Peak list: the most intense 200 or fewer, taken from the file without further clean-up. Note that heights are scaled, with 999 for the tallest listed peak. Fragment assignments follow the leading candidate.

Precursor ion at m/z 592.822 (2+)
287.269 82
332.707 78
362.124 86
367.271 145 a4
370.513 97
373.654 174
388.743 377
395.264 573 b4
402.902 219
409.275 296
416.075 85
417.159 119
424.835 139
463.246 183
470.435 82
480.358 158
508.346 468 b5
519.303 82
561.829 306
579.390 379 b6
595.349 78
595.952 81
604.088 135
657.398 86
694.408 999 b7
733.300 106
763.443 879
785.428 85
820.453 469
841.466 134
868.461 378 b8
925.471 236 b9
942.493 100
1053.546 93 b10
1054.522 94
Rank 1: VPVVIADC[Propionamide]GQL, probability 0.85; or anything else, probability 0.15
PTMs: propionamide on C8
Theoretical neutral mass: 1183.6271 Da
Bond coverage: 7 of 10
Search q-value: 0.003
Protein: Peptidyl-prolyl cis-trans isomerase (P43SY_004332, A0AAD5LTR3)
Residues: 161-171
Measured neutral mass: 1183.629 Da
Order taken from the database: V1-V4

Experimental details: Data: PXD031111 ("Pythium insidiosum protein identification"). Organism of origin: Pythium sp. PV So7. Sample conditions: strain: Pi-S; material: cell-free culture filtrate; medium: Sabouraud dextrose broth; time: 7 days; treatment: 37 °C (body temperature). Digest: trypsin. MS instrument: Bruker Daltonics micrOTOF series.